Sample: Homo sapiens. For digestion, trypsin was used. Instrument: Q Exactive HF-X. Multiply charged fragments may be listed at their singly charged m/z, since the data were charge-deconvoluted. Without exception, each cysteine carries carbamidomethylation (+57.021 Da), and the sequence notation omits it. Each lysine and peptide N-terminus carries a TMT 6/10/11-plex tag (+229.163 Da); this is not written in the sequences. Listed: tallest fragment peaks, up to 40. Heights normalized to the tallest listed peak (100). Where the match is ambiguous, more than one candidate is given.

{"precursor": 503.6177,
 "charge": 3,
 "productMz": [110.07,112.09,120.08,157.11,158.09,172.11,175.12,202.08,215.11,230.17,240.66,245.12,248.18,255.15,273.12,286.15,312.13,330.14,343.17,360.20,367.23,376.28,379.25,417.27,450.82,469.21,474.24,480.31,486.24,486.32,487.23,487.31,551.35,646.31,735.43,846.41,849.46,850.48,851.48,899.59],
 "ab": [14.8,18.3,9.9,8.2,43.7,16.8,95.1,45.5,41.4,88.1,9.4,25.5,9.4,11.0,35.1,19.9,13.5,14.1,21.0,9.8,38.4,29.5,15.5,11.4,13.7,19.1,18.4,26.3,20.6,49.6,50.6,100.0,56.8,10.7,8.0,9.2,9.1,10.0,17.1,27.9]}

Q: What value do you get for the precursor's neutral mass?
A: Evaluating 3 × (m/z − 1.00728) gives 1507.831 Da.

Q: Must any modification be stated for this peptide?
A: Modifications to report: none.

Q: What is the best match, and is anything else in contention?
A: HLAIAQELNDR
Estimated confidence: 99%

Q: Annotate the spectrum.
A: 175.12: y1+; 230.17: whole tag; 551.35: b3+; 158.09: y1-NH3+; 367.23: b1+; 273.12: y2-NH3+; 480.31: b2+; 112.09: immonium R-NH3; 110.07: immonium H; 646.31: y5+; 240.66: b2++; 157.11: y1-H2O+

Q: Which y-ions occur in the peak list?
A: y1 and y5.

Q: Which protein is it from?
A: G-protein-signaling modulator 2 (GPSM2, P81274), residues 308 to 318.

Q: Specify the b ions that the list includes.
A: b1, b2 and b3.